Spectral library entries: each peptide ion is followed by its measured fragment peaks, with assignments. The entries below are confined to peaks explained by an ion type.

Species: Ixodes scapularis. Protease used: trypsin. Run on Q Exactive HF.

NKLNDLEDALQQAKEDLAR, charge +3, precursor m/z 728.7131
101.072 (32)(imm(Q)) 158.093 (26)(y1-NH3) 175.120 (84)(y1)
226.118 (53)(b2-NH3) 343.164 (58)(internal LND) 356.230 (33)(b3)
359.242 (72)(y3) 474.267 (20)(y4) 603.310 (35)(y5)
731.407 (54)(y6) 802.446 (100)(y7) 913.485 (40)(y8-NH3)
930.503 (64)(y8) 1041.539 (60)(y9-NH3) 1058.557 (79)(y9)
1171.634 (25)(y10) 1357.705 (23)(y12)
Confidence: 98%